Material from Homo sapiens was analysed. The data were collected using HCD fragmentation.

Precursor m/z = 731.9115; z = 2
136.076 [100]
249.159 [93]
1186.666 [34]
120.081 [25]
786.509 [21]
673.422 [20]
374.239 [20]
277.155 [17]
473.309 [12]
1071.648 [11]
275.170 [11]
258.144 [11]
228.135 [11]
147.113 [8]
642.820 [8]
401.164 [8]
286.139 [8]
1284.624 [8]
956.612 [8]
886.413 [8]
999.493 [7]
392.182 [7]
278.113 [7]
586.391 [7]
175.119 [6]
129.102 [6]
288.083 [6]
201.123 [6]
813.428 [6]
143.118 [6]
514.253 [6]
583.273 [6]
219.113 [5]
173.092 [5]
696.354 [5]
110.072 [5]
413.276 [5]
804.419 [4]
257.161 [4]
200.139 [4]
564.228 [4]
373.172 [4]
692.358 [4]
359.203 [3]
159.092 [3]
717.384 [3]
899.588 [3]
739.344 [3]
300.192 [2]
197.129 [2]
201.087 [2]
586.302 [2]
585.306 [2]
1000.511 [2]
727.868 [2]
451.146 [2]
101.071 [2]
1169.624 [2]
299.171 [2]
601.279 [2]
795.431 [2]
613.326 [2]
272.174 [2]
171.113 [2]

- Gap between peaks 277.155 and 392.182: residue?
  Peak-to-peak difference 115.027; matches aspartate (D), residue mass 115.027.

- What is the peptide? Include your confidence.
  {"YIDDGLISLVVQK": "near certain, 99%"}

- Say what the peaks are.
  immonium Y 136.076 | a2 249.159 | y11 1186.666 | y7 786.509 | y6 673.422 | y3 374.239 | b2 277.155 | y4 473.309 | y10 1071.648 | y2 275.170 | y2-NH3 258.144 | internal-VQ 228.135 | y1 147.113 | internal-IDDG 401.164 | internal-DGL 286.139 | y9 956.612 | b3 392.182 | y5 586.391 | y1-H2O 129.102 | internal-DDG 288.083 | internal-IS 201.123 | internal-GL-CO 143.118 | internal-ISLV 413.276 | y2-H2O 257.161 | internal-VQ-CO 200.139 | b5 564.228 | y8 899.588 | internal-SLV 300.192 | immonium Q 101.071 | internal-GL 171.113